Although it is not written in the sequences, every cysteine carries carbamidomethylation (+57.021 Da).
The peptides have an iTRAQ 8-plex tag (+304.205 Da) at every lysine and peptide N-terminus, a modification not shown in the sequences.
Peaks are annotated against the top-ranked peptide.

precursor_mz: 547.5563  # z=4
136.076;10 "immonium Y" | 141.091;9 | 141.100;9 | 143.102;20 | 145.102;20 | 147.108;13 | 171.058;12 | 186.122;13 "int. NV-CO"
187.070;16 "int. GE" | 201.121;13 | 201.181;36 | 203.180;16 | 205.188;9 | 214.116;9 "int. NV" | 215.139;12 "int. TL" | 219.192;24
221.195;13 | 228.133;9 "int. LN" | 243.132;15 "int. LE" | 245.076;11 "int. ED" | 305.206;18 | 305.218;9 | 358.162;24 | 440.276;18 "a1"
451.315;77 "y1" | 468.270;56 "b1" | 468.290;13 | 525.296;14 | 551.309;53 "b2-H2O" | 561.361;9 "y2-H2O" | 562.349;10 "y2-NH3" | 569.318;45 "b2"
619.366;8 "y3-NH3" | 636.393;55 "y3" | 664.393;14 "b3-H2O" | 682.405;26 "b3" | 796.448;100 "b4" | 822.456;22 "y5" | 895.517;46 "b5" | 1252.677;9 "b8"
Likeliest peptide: YTLNVLEDLGEGQK [99%]
Modifications: only the fixed ones; Chemical formula: C83[13C]14H159N23[15N]2O31; Theoretical neutral mass: 2186.2044 Da; Precursor mass error: -3.8 ppm; Intensity explained: 70%; Protein match: Plastin-3 (Pls3, Q99K51); Observed mass: 2186.196 Da; Residues the ladder does not order: L6-D8, G10-E11, G12-Q13

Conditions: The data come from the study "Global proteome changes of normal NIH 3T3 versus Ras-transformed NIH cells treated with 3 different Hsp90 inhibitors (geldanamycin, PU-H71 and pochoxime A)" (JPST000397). The sample was sourced from Mus musculus. Conditions of this sample: material: cultured fibroblast cells; time: 24 h treatment; medium: DMEM with 10% fetal bovine serum; mixed in run: normal NIH-3T3 and Ras-transformed NIH-3T3 cells treated with vehicle (DMSO), geldanamycin, PU-H71 or pochoxime A. The proteins were cleaved with trypsin. The spectra were recorded on TripleTOF 5600.